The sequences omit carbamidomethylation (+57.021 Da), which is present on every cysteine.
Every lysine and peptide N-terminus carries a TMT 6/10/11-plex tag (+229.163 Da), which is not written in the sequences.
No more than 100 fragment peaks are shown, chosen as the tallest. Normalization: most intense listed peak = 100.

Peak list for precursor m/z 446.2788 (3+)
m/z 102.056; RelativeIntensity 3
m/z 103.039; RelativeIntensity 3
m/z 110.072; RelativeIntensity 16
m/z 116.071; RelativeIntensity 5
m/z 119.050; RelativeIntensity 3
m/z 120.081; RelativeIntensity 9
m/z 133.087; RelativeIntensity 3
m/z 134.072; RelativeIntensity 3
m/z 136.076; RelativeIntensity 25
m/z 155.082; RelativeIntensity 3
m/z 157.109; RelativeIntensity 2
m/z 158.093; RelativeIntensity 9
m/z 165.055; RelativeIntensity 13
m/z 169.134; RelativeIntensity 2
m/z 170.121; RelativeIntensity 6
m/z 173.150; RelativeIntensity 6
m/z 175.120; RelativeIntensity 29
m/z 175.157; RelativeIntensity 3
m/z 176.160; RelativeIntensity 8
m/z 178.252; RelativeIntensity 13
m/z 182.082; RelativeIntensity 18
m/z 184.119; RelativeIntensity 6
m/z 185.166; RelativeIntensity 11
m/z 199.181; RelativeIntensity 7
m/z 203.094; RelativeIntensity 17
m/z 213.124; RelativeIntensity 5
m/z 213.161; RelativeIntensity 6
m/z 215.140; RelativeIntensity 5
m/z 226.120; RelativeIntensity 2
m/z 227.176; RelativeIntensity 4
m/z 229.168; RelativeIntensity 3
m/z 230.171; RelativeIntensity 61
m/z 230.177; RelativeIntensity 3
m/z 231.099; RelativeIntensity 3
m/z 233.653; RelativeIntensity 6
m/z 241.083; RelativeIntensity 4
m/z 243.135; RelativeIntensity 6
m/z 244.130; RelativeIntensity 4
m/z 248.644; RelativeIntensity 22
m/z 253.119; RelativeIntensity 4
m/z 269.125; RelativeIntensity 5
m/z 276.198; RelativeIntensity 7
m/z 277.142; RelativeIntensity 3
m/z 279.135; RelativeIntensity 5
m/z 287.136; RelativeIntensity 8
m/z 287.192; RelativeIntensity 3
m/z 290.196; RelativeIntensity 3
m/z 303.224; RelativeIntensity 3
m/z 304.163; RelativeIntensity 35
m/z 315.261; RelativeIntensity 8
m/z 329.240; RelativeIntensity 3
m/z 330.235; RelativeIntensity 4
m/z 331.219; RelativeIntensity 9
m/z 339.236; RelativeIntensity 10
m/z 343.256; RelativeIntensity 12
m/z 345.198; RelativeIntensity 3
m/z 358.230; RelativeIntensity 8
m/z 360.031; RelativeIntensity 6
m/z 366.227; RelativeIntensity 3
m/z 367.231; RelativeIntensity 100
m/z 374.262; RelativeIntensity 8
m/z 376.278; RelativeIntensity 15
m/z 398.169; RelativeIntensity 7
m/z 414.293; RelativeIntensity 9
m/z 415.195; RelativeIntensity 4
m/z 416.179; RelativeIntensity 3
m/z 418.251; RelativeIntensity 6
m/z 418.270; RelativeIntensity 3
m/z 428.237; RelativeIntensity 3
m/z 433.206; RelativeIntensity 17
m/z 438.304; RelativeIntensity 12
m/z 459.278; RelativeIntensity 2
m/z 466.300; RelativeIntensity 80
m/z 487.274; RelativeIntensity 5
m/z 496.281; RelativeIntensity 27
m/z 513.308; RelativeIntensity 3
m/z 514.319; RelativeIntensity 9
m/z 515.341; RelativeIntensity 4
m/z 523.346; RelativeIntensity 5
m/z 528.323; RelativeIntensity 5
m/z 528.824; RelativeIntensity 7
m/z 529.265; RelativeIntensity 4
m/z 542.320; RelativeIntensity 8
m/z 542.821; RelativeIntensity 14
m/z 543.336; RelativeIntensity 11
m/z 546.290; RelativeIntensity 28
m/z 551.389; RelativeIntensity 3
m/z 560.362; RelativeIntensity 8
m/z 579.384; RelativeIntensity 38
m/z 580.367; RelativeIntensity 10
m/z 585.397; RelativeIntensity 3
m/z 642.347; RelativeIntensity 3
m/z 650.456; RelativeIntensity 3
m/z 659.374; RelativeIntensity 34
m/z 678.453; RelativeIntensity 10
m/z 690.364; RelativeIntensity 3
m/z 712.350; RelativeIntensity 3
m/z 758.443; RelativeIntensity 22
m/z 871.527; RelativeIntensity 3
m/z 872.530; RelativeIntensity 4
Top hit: HVLVLLEER
Reliability: 99%
Other candidates: n/a
Elemental formula: C58[13C]4H106N15[15N]O16 | Theoretical neutral mass: 1335.8077 Da | Matched intensity: 57% | Bond coverage: 8 of 8 | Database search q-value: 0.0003 | Observed mass: 1335.815 Da | Peptide ends: one end was not made by the enzyme
Peaks accounted for: 102.056 -> immonium E | 110.072 -> immonium H | 157.109 -> y1-H2O | 158.093 -> y1-NH3 | 175.120 -> y1 | 184.119 -> b1++ | 185.166 -> int. VL-CO | 199.181 -> int. LL-CO | 213.161 -> int. VL | 215.140 -> int. LE-CO | 227.176 -> int. LL | 230.171 -> intact tag | 233.653 -> b2++ | 243.135 -> int. LE | 287.136 -> y2-NH3 | 290.196 -> b3++ | 304.163 -> y2 | 339.236 -> a1 | 367.231 -> b1 | 415.195 -> y3-H2O | 416.179 -> y3-NH3 | 433.206 -> y3 | 438.304 -> a2 | 466.300 -> b2 | 529.265 -> y4-NH3 | 546.290 -> y4 | 551.389 -> a3 | 579.384 -> b3 | 642.347 -> y5-NH3 | 650.456 -> a4 | 659.374 -> y5 | 678.453 -> b4 | 758.443 -> y6 | 871.527 -> y7

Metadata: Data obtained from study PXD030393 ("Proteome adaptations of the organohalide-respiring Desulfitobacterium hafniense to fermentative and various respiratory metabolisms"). The sample was taken from Desulfitobacterium hafniense DCB-2. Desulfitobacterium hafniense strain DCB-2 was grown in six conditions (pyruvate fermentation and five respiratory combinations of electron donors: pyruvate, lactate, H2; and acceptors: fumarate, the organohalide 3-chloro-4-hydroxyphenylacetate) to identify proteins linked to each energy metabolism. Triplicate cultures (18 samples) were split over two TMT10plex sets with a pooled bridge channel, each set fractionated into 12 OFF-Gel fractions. Experimental condition: strain: DCB-2; material: cells; extract: OFF-Gel peptide fraction; fraction: 05. The sample was digested using trypsin. How were the spectra acquired? On Orbitrap Fusion Lumos, using HCD.